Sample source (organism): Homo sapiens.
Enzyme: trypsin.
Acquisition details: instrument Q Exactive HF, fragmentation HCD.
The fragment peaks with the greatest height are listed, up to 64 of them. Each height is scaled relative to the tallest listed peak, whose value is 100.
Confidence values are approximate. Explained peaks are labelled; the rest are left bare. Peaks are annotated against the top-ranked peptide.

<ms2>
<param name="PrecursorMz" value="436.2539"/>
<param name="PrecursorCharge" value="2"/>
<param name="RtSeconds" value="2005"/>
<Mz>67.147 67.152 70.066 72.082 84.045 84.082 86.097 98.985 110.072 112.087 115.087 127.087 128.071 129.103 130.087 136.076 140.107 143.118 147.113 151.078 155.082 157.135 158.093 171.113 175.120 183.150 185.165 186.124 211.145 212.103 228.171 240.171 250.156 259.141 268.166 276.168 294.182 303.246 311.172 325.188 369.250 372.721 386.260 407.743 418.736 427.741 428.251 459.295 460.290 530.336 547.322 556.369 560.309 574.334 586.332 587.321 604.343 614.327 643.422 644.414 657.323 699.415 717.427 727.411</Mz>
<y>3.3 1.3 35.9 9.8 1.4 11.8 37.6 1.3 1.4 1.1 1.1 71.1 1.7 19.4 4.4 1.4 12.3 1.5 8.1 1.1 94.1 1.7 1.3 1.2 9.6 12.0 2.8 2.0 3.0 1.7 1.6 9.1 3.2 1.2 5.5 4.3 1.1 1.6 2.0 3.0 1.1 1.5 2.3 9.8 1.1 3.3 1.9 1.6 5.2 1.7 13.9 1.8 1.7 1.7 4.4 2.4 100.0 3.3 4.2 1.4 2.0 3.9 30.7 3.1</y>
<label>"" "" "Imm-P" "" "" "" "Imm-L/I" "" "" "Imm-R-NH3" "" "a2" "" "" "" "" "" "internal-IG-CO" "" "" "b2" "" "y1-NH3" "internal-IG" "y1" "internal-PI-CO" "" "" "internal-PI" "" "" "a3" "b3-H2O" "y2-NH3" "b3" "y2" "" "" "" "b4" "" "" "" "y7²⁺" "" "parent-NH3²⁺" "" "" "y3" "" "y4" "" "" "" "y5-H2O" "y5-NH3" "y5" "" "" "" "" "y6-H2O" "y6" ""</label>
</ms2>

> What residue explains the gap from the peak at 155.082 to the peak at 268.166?
The residue matching the gap of 113.084 is leucine or isoleucine (L/I), residue mass 113.084.

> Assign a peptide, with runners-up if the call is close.
  GPIGSK(prop)TR	probable, 90%